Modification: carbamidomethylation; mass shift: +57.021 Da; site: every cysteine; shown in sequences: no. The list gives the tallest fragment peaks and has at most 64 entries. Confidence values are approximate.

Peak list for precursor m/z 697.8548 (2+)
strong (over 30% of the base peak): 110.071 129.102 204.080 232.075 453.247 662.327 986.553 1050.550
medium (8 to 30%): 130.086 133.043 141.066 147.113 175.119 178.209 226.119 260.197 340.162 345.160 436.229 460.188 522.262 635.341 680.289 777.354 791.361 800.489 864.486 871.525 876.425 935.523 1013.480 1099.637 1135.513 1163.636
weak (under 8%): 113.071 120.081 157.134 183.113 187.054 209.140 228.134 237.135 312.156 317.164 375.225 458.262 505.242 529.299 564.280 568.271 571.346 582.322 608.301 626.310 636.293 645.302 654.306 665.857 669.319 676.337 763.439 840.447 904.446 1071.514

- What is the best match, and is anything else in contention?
  CAIDATKLM[Oxidation]DIK (0.99)

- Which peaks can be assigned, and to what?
  129.10: y1-H2O, 130.09: y1-NH3, 133.04: a1, 147.11: y1, 204.08: a2, 232.08: b2, 260.20: y2, 317.16: a3, 345.16: b3, 375.23: y3, 458.26: y4-CH4SO, 460.19: b4, 522.26: y4, 571.35: y5-CH4SO, 582.32: y10(2+), 635.34: y5, 665.86: p-CH4SO(2+), 763.44: y6, 800.49: y7-CH4SO, 864.49: y7, 871.53: y8-CH4SO, 935.52: y8, 986.55: y9-CH4SO, 1050.55: y9, 1071.51: b10-CH4SO, 1099.64: y10-CH4SO, 1135.51: b10, 1163.64: y10

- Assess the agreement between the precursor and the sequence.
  +0.4 ppm, based on a calculated m/z of 697.8545.

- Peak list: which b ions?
  b2, b3, b4 and b10.